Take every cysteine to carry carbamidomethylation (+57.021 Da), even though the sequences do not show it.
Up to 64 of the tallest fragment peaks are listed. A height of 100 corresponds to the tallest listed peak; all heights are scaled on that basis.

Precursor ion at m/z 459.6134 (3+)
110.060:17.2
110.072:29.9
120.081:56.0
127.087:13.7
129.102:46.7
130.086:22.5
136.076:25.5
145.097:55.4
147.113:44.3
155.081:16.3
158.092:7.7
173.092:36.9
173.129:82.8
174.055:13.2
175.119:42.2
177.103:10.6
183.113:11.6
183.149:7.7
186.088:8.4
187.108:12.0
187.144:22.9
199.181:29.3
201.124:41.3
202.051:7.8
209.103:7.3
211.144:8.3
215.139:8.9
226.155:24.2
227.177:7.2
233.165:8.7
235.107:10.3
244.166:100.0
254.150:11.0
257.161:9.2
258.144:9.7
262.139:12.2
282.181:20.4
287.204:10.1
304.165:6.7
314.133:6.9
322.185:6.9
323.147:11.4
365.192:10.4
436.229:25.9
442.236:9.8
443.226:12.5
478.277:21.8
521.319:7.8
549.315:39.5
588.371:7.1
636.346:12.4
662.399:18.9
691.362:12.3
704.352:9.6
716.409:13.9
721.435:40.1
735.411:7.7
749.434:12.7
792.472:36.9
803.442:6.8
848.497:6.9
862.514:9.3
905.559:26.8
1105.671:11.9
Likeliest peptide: ATVSLIAHNLLPK
Conf.: 0.99
Modified residues: none; Formula: C63H109N17O17; Calculated monoisotopic mass: 1375.8187 Da; Bonds covered: 7 of 12; Observed mass: 1375.818 Da
Fragment assignments: imm H 110.07, y(1)-H2O 129.10, y(1)-NH3 130.09, a(2) 145.10, y(1) 147.11, b(2)-H2O 155.08, b(2) 173.09, y(2)-H2O 226.16, y(2) 244.17, b(3)-H2O 254.15, internal-IAH 322.19, internal-AHN 323.15, internal-HNL 365.19, internal-IAHN 436.23, internal-HNLL 478.28, y(6) 721.44, y(7) 792.47, y(8) 905.56, y(10) 1105.67

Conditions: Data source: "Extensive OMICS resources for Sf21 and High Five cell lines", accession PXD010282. The study covers Spodoptera frugiperda and Trichoplusia ni. Recorded for this sample: strain: Sf21; material: cells; extract: tryptic peptides, high pH reversed-phase prefractionated; method: MaxQuant Andromeda peak list, HCD FTMS. Peptides were produced with trypsin as the protease. The software merged each recognised isotope cluster into one peak at charge 1.